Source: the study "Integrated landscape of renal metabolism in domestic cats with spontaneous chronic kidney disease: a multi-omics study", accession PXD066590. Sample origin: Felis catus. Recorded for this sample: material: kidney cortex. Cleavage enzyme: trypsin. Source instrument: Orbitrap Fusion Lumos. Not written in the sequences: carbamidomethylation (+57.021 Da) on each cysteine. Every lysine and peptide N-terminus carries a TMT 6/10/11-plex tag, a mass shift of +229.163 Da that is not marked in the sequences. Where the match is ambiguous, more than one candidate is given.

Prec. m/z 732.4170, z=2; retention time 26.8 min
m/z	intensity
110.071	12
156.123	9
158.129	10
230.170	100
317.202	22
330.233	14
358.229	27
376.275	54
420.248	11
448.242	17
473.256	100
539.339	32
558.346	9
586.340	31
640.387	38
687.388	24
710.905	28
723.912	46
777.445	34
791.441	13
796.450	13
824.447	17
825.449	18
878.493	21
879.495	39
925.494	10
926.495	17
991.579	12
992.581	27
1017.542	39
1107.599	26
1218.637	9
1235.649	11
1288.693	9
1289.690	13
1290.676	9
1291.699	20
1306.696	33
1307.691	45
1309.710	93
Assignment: QDITHTYK, 99%
Modified residues: only the fixed ones | Molecular formula: C60[13C]8H108N14[15N]2O19 | Bond coverage: 7 of 7 | Source protein: Protein-glutamine gamma-glutamyltransferase 2 (TGM2, A0ABI7XYT1) | Protein positions: 526-533 | Order taken from the database: none
Peak identities:
110.071	12	immonium H
156.123	9	none
158.129	10	none
230.170	100	whole tag
317.202	22	none
330.233	14	a1
358.229	27	b1
376.275	54	y1
420.248	11	none
448.242	17	none
473.256	100	b2
539.339	32	y2
558.346	9	a3
586.340	31	b3
640.387	38	y3
687.388	24	b4
710.905	28	none
723.912	46	none
777.445	34	y4
791.441	13	none
796.450	13	a5
824.447	17	b5
825.449	18	b5 M+1
878.493	21	y5
879.495	39	none
925.494	10	b6
926.495	17	none
991.579	12	y6
992.581	27	none
1017.542	39	none
1107.599	26	none
1218.637	9	none
1235.649	11	none
1288.693	9	none
1289.690	13	none
1290.676	9	none
1291.699	20	none
1306.696	33	none
1307.691	45	none
1309.710	93	none